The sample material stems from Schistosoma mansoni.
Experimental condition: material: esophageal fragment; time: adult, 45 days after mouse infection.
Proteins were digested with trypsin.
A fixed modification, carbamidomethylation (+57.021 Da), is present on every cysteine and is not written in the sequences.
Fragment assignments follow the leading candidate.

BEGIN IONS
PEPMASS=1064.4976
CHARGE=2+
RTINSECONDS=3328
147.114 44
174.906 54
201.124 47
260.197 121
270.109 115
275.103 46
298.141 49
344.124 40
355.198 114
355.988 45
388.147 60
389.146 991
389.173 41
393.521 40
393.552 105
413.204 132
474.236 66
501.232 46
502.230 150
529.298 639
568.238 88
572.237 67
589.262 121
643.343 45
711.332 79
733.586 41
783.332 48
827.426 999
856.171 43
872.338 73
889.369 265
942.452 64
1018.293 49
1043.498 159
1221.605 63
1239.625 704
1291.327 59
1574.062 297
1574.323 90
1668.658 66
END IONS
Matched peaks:
147.114	y1
201.124	internal-LS
260.197	y2
270.109	internal-PGD
275.103	b2
388.147	internal-SGNE
389.146	b3
413.204	internal-PVTD
474.236	a4
502.230	b4
529.298	y5
568.238	internal-PSNPGD
572.237	b5-NH3
589.262	b5
643.343	y6
827.426	y8
872.338	b8-NH3
889.369	b8
942.452	y9
1043.498	y10
1221.605	y12-H2O
1239.625	y12
Likeliest peptide: (pyro)-QYNLSGNEPVTDPSNPGDIK
Probability: 99%
Runners-up: nothing close
Mods: cyclisation to pyroglutamate on the N-terminus | Formula: C91H138N24O35 | Precursor error: +2.4 ppm | Matched intensity: 79% | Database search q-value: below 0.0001 | Source protein: Putative bcl2-associated athanogene (A0A3Q0KBW1) | Neutral mass: 2126.981 Da